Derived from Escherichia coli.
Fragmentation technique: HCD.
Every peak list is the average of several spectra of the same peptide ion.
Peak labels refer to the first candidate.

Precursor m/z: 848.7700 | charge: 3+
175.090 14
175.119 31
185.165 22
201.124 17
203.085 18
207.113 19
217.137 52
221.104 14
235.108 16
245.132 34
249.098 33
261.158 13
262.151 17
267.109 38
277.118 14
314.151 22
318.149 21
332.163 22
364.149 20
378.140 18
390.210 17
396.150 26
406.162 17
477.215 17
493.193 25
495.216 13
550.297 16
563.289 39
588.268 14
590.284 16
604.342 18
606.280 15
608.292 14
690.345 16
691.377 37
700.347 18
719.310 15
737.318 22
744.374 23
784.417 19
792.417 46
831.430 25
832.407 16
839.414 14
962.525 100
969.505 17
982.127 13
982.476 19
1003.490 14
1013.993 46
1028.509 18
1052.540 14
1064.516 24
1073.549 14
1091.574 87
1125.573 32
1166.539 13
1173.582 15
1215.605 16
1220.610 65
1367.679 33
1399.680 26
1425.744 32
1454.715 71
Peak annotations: 1052.540: y(9), 1215.605: y(10) +Y, 1425.744: y(12) +PL, 267.109: b(2) +EH, 396.150: b(3) +E, 495.216: b(4) +V, 608.292: b(5) +I, 982.476: b(8) +VFQ, 249.098: b(2)-H2O, 378.140: b(3)-H2O, 477.215: b(4)-H2O, 590.284: b(5)-H2O
Putative peptide: EHEVIVFQHPLYTYSC[Carbamidomethyl]PALLK
Assignment confidence: 90%
Modifications: carbamidomethylation on C16
Formula: C119H178N28O32S
Intensity explained: 16%
From protein: Glutathione-regulated potassium-efflux system ancillary protein KefG (kefG, P0A756)
Organism: Escherichia coli
Order not shown by the fragments: E1-H2, V6-Q8, P10-L11, T13-K21